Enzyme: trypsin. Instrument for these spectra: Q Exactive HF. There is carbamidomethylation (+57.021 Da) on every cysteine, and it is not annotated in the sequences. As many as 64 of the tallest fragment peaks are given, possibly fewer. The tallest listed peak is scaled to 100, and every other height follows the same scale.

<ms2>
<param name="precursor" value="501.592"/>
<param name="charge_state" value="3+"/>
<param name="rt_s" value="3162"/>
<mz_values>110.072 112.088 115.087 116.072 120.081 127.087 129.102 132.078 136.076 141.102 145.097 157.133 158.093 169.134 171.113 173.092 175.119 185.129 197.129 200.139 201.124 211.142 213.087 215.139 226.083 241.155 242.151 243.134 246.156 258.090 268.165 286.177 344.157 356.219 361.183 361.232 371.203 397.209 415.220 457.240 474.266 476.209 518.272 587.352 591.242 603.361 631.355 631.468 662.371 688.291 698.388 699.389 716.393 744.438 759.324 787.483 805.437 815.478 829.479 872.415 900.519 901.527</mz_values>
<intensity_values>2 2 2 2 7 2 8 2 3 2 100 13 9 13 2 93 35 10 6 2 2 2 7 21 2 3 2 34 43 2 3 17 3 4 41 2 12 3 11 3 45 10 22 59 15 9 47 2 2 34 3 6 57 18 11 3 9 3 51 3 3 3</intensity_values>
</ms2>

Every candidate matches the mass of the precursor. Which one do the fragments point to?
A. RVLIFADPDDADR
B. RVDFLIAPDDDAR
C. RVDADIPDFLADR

B

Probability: 0.99
Labelled peaks:
y_1	175.119
y_2	246.156
y_3	361.183
y_4	476.209
y_5	591.242
y_6	688.291
y_7	759.324
y_8	872.415
b_3	371.203
b_4	518.272
b_5	631.355
b_6	744.438
b_7	815.478
y_1-NH3	158.093
y_3-NH3	344.157
b_2-NH3++	120.081
a_5	603.361
a_7	787.483
int IAPD	397.209
imm. R-NH3	112.088